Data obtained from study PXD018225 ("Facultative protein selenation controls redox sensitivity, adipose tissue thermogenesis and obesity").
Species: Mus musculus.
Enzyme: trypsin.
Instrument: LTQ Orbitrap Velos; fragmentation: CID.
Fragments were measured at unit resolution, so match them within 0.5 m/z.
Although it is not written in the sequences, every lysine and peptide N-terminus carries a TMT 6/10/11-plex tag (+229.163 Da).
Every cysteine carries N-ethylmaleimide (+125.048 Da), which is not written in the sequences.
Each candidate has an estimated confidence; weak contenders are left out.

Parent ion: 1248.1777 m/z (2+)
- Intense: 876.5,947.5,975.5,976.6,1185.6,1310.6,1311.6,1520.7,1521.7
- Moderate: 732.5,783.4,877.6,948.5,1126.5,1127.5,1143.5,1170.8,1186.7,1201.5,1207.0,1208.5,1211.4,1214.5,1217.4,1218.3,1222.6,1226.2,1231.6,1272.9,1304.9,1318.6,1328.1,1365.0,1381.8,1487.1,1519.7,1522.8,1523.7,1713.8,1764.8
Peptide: YPLESGVPLPSPMDLMYK (prob. 0.90)
Bonds covered: 6 of 17
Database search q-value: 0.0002
Observed mass: 2494.341 Da
Residues the ladder does not order: Y1-E4, S5-G6, P8-L9, P10-S11, P12-D14, L15-K18
Matched peaks:
- b4, 732.5
- y4, 783.4
- b6, 876.5
- b6 M+1, 877.6
- a7, 947.5
- b7, 975.5
- y7, 1126.5
- y7 M+1, 1127.5
- b9, 1185.6
- b9 M+1, 1186.7
- y9, 1310.6
- y9 M+1, 1311.6
- y11, 1520.7